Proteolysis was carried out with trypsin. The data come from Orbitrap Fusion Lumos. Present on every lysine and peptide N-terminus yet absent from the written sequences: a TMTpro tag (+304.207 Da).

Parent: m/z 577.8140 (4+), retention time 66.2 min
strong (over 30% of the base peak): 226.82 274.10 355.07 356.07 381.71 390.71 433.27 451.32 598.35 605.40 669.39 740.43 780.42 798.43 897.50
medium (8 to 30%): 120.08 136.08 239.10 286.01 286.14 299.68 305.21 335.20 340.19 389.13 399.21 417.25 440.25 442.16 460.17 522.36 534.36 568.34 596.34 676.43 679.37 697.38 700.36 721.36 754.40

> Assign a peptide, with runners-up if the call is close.
QYTTVVADTGDIAAM(+15.99)K - 99%

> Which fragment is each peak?
  451.32 y1
  598.35 y2
  299.68 y2^2
  669.39 y3
  335.20 y3^2
  740.43 y4
  433.27 b1
  596.34 b2
  697.38 b3
  798.43 b4
  897.50 b5
  534.36 y2-CH4SO
  605.40 y3-CH4SO
  676.43 y4-CH4SO
  679.37 b3-H2O
  780.42 b4-H2O
  568.34 a2
  274.10 DTG internal
  286.14 VAD internal
  389.13 DTGD internal
  136.08 imm(Y)
  305.21 tag ion

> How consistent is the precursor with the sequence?
m/z calculated: 577.8142. Resulting error: -0.4 ppm.

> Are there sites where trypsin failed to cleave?
Zero missed sites.

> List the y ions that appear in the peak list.
y1, y2, y3 and y4.